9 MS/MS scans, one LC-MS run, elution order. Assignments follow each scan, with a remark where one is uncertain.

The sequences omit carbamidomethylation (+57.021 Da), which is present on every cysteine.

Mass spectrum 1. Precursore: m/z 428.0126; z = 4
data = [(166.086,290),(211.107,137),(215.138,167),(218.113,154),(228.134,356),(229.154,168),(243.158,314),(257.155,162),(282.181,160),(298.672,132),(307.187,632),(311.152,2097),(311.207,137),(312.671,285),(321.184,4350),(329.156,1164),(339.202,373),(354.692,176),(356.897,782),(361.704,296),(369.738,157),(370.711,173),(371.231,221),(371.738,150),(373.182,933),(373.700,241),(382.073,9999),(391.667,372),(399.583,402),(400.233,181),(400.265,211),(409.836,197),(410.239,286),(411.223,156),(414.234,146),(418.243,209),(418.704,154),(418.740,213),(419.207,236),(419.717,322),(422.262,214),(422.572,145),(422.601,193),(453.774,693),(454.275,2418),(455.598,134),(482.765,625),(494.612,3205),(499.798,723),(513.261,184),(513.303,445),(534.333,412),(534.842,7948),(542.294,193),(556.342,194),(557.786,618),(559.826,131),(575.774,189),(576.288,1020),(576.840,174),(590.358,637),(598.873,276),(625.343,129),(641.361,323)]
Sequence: AKDVVQPGQKVTVKVL [60%]
Measured neutral mass: 1708.021 Da
Assignments:
534.84 → y10(2+)
321.18 → b6(2+)
356.90 → y10(3+)
590.36 → y11-NH3(2+)
513.30 → b5
399.58 → y11(3+)
641.36 → b6
312.67 → b6-NH3(2+)
598.87 → y11(2+)
257.16 → b5(2+)
414.23 → b4

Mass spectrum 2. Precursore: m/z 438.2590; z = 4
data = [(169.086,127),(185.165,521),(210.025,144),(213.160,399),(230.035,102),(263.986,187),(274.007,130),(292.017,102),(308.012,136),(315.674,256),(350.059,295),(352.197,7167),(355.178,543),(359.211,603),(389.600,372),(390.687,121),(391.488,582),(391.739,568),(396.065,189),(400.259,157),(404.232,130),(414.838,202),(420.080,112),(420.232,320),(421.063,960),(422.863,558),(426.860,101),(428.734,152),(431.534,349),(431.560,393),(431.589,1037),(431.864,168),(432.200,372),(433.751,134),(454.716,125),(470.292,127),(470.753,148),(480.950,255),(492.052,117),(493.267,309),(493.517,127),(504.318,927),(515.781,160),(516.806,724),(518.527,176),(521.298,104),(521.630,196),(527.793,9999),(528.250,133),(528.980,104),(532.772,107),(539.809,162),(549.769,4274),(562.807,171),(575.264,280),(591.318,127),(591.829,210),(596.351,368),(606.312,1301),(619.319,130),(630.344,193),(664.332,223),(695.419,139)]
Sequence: GLLRHRLADTVRRW with an M+1 precursor [45%]
Measured neutral mass: 1749.007 Da (M+1 peak)
Assignments:
516.81 → b9(2+)
359.21 → y5(2+)
433.75 → parent-NH3(4+)

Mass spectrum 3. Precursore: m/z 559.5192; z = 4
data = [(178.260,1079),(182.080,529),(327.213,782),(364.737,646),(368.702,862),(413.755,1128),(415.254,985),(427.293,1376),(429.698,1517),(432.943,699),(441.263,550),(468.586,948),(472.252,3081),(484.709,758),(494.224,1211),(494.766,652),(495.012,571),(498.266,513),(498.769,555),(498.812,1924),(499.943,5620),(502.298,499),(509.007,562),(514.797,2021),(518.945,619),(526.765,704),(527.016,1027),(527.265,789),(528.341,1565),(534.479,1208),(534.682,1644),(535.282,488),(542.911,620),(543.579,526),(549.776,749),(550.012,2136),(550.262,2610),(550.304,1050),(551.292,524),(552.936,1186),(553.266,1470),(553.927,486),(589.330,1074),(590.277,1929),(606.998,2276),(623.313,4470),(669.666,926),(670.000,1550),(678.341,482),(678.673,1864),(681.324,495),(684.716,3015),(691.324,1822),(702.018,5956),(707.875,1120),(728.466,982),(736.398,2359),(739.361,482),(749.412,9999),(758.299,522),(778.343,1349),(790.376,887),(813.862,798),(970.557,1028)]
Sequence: EDCQRALDKVNDEASDRVL with an M+2 precursor [45%]
Measured neutral mass: 2234.048 Da (M+2 peak)
Assignments:
702.02 → y18(3+)
623.31 → y11(2+)
550.26 → y10-H2O(2+)
778.34 → b13-H2O(2+)
589.33 → y5
813.86 → b14-H2O(2+)
502.30 → y4

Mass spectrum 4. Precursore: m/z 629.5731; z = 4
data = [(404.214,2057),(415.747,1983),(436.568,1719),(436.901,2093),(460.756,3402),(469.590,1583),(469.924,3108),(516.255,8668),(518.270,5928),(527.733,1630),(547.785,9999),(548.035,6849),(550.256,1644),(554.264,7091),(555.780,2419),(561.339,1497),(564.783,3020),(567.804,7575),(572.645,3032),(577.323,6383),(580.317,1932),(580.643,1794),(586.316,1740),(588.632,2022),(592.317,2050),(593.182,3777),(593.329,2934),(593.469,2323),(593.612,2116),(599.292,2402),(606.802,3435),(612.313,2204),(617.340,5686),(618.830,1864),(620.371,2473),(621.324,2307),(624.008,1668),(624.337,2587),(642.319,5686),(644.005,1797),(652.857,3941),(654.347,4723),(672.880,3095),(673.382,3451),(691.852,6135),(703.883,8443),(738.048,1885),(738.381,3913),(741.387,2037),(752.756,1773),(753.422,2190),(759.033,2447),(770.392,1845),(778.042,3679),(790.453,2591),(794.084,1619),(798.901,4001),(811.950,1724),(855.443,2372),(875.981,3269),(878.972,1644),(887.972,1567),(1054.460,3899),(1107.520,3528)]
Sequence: HAQLAAKM[Oxidation]AAAGVAVPAAETAHQPW with an M+2 precursor [85%]
Mods: oxidation on M8; Elemental formula: C111H173N33O32S; Bond coverage: 7 of 24; Measured neutral mass: 2514.263 Da (M+2 peak)
Assignments:
703.88 → b15(2+)
554.26 → y10(2+)
654.35 → b14(2+)
738.38 → b23(3+) M+1
1107.52 → y10
469.92 → b15(3+) M+1
436.90 → b14(3+) M+1
592.32 → b6
738.05 → b23(3+)
618.83 → b13(2+)
770.39 → b24(3+)
436.57 → b14(3+)
469.59 → b15(3+)
887.97 → b19(2+)

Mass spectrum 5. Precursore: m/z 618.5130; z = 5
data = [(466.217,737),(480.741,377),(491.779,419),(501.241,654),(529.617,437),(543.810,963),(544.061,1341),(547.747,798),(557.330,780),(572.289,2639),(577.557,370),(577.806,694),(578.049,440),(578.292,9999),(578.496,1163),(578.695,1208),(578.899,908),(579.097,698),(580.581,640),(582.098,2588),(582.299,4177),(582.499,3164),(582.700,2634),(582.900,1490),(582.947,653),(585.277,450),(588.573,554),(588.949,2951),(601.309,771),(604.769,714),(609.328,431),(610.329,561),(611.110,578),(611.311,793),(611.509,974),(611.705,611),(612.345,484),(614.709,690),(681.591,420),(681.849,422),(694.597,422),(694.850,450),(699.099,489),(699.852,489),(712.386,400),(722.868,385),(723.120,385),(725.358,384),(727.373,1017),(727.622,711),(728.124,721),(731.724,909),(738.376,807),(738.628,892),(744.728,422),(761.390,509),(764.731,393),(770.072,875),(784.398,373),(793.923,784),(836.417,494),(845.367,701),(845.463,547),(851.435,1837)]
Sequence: HSTKSGEETTSLKDYVTRMKEGQKAIY with an M+1 precursor [60%]
Measured neutral mass: 3087.529 Da (M+1 peak)
Assignments:
851.44 → y14(2+)
793.92 → y13(2+)
614.71 → parent-H2O(5+)
501.24 → b14(3+)
529.62 → y13(3+)
744.73 → y19(3+)
712.39 → y12(2+)

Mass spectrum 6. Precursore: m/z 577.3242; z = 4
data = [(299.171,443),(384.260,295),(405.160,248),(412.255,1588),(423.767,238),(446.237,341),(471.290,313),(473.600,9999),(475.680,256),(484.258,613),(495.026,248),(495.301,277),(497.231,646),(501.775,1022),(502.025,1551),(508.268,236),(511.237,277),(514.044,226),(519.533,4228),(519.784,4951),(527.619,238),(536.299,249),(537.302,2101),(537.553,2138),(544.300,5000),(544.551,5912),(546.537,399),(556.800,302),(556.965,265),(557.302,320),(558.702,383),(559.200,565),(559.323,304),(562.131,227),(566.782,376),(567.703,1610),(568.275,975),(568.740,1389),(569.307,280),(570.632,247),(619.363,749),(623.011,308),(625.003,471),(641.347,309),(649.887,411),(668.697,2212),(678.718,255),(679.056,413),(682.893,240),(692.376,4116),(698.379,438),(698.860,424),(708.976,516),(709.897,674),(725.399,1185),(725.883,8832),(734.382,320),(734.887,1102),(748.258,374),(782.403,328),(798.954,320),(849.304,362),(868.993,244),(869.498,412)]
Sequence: no reliable match
Measured neutral mass: 2305.268 Da

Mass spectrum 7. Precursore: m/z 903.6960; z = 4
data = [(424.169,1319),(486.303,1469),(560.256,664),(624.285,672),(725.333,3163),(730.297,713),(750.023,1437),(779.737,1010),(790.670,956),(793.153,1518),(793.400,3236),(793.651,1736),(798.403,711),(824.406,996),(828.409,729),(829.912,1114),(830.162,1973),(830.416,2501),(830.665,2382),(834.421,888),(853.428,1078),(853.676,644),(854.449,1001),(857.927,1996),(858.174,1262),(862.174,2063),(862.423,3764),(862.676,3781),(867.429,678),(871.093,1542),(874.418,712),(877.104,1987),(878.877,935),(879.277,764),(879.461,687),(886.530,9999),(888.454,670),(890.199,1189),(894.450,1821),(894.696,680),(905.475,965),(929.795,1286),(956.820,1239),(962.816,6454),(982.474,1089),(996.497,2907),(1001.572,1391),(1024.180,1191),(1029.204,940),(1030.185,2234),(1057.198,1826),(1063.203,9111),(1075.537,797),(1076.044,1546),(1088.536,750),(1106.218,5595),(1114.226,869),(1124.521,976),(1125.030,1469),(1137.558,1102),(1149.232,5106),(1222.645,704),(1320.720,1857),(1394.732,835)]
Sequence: AEAPAAEQAAKAIKLEDVKEGSEYEGTVTTVEEF with an M+1 precursor [90%]
Mods: none; Elemental formula: C157H248N38O59; Bond coverage: 12 of 33; Measured neutral mass: 3610.755 Da (M+1 peak)
Assignments:
1063.20 → b31(3+)
962.82 → b28(3+)
1106.22 → b32(3+)
1149.23 → b33(3+)
725.33 → y6
996.50 → b29(3+)
1030.19 → b30(3+)
877.10 → b25(3+)
424.17 → y3
929.80 → b27(3+)
1137.56 → y32(3+)
982.47 → y9
853.43 → y32(4+)
779.74 → b23(3+)
854.45 → b17(2+)
824.41 → y7
1222.65 → b13
624.29 → y5
853.68 → y32(4+) M+1

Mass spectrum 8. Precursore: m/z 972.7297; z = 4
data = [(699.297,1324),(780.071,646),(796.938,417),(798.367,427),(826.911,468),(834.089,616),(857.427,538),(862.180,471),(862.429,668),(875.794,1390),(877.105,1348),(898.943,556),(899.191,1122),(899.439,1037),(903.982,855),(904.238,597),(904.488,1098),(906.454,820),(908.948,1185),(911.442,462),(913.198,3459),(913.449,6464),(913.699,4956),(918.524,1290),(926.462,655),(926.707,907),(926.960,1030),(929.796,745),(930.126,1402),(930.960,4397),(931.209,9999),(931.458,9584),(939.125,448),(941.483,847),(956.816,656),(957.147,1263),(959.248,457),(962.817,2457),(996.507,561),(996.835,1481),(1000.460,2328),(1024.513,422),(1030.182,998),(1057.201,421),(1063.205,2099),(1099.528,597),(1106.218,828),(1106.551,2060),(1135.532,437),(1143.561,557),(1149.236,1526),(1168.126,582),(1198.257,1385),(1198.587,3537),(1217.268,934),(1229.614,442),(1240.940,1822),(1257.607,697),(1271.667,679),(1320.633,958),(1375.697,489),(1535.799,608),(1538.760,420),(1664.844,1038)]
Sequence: AEAPAAEQAAKAIKLEDVKEGSEYEGTVTTVEEFGAF with an M+2 precursor [90%]
Mods: none; Elemental formula: C171H265N41O62; Bond coverage: 15 of 36; Measured neutral mass: 3886.890 Da (M+2 peak)
Assignments:
1198.59 → b34(3+) M+1
962.82 → b28(3+)
1000.46 → y9
1063.21 → b31(3+)
1106.55 → b32(3+) M+1
1240.94 → b36(3+)
1149.24 → b33(3+)
996.84 → b29(3+) M+1
930.13 → b27(3+) M+1
1198.26 → b34(3+)
877.11 → b25(3+)
699.30 → y6
904.49 → b18(2+) M+1
1030.18 → b30(3+)
1217.27 → b35(3+)
903.98 → b18(2+)
1106.22 → b32(3+)
929.80 → b27(3+)
1257.61 → y12
926.46 → y25(3+)
834.09 → b24(3+)
1099.53 → y10
996.51 → b29(3+)
798.37 → y7
796.94 → b16(2+)

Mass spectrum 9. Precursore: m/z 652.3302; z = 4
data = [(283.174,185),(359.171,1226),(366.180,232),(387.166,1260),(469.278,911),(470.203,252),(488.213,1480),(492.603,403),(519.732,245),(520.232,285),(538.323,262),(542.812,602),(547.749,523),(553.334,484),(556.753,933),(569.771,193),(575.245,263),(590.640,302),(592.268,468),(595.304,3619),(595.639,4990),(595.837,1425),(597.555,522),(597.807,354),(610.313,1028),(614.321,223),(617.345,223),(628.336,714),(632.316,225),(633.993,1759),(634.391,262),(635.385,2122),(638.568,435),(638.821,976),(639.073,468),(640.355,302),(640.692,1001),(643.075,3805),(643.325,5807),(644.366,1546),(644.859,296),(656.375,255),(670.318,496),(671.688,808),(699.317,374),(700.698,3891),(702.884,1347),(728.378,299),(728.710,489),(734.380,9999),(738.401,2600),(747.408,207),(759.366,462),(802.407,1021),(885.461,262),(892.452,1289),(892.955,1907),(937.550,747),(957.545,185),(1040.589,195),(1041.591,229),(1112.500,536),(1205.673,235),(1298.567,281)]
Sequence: EAGFTSLAHSEADVDATIAAARRVF with an M+1 precursor [90%]
Mods: none; Elemental formula: C113H177N33O38; Bond coverage: 10 of 24; Measured neutral mass: 2605.292 Da (M+1 peak)
Assignments:
734.38 → y21(3+)
700.70 → y20(3+)
738.40 → y14(2+)
633.99 → y18(3+)
488.21 → b5-H2O
595.84 → y11(2+)
702.88 → y13(2+)
387.17 → b4-H2O
610.31 → y17(3+)
802.41 → y23(3+)
556.75 → b11-H2O(2+)
671.69 → y19(3+)
1112.50 → b11-H2O
592.27 → b12-H2O(2+)
759.37 → b8-H2O
492.60 → y14(3+)
699.32 → b14-H2O(2+)
1298.57 → b13-H2O
575.25 → b6-H2O
538.32 → y10(2+)

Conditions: Sample origin: Chlamydomonas reinhardtii. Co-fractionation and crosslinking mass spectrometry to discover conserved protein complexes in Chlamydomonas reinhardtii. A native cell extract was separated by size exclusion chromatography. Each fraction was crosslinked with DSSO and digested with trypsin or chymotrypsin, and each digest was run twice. Sample conditions: run type: fraction series; strain: UTEX 90; material: whole-cell native extract; treatment: DSSO crosslinking (0.5 mM, 1 hour); extract: size exclusion chromatography fraction of native extract; fraction: SEC fraction 19. Peptides were generated by digestion with chymotrypsin. Fragmentation: CID; instrument: Orbitrap Fusion Lumos.